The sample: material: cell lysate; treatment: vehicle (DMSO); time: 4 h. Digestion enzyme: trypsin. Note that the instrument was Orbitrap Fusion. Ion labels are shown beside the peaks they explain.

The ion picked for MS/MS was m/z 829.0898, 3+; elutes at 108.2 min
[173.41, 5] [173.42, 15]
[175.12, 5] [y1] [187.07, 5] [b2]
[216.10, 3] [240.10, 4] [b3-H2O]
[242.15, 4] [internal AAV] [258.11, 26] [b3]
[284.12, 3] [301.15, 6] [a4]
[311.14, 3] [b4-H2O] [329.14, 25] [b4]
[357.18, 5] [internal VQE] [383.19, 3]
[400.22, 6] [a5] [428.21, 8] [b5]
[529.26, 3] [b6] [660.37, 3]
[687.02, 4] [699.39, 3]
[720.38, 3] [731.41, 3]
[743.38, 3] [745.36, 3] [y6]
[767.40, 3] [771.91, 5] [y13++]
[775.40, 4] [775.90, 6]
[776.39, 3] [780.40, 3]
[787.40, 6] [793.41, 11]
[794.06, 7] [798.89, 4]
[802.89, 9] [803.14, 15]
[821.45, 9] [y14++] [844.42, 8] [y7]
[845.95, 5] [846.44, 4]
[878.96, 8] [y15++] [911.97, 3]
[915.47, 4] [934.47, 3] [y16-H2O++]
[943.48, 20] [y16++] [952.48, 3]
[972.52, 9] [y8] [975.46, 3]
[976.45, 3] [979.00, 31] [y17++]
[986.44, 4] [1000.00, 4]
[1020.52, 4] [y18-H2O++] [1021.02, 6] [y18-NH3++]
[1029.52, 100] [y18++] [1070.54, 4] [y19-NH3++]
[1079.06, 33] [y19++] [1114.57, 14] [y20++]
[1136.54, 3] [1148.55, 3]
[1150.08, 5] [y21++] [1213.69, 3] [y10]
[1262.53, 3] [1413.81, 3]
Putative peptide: ADAAVTAEDVEAELKKVQEQNAR (secure, 99%)
Mods: none
Chemical formula: C103H173N31O40
Protein's organism: Enterocloster hominis
Observed mass: 2484.248 Da
Stretches of unproven order: A1-D2, E11-E13, L14-K15, Q18-A22